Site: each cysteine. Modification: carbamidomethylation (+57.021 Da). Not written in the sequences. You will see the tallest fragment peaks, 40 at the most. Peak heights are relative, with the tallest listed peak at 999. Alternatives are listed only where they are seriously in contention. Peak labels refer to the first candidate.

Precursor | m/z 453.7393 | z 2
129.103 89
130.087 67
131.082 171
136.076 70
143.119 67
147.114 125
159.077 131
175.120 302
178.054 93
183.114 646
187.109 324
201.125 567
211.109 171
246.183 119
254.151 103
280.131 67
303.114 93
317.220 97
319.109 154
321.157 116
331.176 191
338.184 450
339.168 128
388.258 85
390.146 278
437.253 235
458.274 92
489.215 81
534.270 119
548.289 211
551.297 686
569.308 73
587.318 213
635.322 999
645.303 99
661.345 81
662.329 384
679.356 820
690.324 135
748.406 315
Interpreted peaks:
- 147.114: y1
- 246.183: y2
- 317.220: y3
- 388.258: y4
- 548.289: y5
- 635.322: y6
- 748.406: y7
- 159.077: b2
- 129.103: y1-H2O
- 130.087: y1-NH3
- 254.151: b3-H2O
- 131.082: a2
- 303.114: CAA internal
- 319.109: SCA internal
- 390.146: SCAA internal
Candidates:
- GTISCAAVK | high
Modified residues: only the fixed ones; Chemical formula: C37H67N11O13S; Theoretical neutral mass: 905.4641 Da; Bond coverage: 7 of 8; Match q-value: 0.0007

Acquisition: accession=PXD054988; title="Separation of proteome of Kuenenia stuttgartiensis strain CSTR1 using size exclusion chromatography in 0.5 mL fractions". Organism: Candidatus Kuenenia stuttgartensis. Sample details: run type: fraction series; strain: CSTR1; material: cell extract; extract: size exclusion fraction F4 (0.5 mL); fraction: F4. Digestion protease: trypsin. The instrument was Orbitrap Fusion, and the fragmentation method was HCD.